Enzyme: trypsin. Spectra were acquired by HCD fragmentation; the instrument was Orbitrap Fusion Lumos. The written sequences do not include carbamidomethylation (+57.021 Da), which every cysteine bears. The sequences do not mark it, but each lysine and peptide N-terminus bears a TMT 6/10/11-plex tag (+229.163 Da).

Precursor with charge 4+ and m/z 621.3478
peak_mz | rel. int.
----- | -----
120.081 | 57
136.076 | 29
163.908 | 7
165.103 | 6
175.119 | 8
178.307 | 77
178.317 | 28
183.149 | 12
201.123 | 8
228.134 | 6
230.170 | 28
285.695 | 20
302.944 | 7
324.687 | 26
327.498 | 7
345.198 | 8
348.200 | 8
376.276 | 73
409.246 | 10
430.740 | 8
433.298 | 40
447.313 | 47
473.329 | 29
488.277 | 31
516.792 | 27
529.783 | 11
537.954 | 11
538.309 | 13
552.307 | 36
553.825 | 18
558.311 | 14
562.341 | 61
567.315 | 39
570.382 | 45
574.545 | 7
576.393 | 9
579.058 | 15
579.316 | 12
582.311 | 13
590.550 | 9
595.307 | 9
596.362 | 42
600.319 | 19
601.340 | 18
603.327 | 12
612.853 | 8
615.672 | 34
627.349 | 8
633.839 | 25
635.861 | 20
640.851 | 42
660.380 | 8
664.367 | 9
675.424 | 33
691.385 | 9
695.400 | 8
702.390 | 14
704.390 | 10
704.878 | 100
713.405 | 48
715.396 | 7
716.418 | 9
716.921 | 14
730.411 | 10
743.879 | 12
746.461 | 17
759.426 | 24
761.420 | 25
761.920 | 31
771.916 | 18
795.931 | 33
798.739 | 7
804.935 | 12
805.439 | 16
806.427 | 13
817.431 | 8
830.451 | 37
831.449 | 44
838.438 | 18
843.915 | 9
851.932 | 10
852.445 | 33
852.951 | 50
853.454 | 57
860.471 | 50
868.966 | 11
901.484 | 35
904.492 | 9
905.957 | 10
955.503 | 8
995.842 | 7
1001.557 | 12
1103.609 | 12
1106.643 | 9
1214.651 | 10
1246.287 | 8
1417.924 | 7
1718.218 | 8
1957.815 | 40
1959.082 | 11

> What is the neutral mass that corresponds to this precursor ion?
It comes to 2481.362 Da, via (m/z − 1.00728) × 4.

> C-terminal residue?
Lysine, K.

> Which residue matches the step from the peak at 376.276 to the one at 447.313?
A difference of 71.037 is observed; it matches alanine (A), residue mass 71.037.

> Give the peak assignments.
y1: 376.276
y2: 447.313
y3: 562.341
y4: 675.424
y5: 746.461
y15^3+: 713.405
b1: 345.198
b3^2+: 409.246
b5^2+: 516.792
b6^2+: 567.315
b7^2+: 640.851
b8^2+: 704.878
b9^2+: 761.420
b10^2+: 804.935
b11^2+: 868.966
b12^2+: 904.492
b6-18^2+: 558.311
b10-18^2+: 795.931
immonium F: 120.081
intact tag: 230.170
b9^2+ isotope: 761.920
b10^2+ isotope: 805.439

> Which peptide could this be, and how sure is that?
DKDSQTFQLSQALDAK
Confidence: high, 99%
Likely also present: DPGTIFVAGATGQAGIR/3 at m/z 620.68, with y1 175.119, b4 600.319, y6 601.340, y7 702.390, y9 830.451, b6 860.471, y10 901.484